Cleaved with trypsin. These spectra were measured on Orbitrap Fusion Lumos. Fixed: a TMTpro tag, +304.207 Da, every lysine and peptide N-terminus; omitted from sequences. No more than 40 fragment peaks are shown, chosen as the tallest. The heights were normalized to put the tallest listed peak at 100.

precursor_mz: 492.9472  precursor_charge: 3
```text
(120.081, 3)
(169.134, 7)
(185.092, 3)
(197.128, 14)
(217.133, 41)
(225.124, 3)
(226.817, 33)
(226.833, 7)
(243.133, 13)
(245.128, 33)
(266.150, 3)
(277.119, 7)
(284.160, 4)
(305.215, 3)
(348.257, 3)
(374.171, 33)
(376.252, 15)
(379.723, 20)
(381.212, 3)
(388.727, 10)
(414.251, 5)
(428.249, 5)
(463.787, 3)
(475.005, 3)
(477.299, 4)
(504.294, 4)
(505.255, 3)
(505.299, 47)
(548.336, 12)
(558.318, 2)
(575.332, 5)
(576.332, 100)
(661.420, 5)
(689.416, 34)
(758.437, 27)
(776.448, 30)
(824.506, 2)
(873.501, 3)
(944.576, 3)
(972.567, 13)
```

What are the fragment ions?
b1 (376.252); b2 (505.299); b3 (576.332); b4 (689.416); b5 (776.448); b6 (873.501); b7 (972.567); y2-H2O (243.133); b3-H2O (558.318); b5-H2O (758.437); a1 (348.257); a2 (477.299); a3 (548.336); a4 (661.420); a7 (944.576); internal PV-CO (169.134); internal SP (185.092); internal PV (197.128); internal PF-CO (217.133); internal PF (245.128); internal SPV-H2O (266.150); internal FE (277.119); internal SPV (284.160); internal PFE (374.171); internal SPVP (381.212); immonium F (120.081); intact tag (305.215)

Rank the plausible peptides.
AEAISPVPFEI
Confidence in the match: 99%

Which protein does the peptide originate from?
Small ribosomal subunit protein bS18 (rpsR, Q6MPB8), residues 79 to 89.

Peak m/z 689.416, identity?
m/z 689.416 is labelled b4, which refers to the first 4 residues (AEAI), charge 1+.

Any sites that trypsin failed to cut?
No.

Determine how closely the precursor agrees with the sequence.
Referenced to the computed m/z of 492.9472, the error is +0.1 ppm.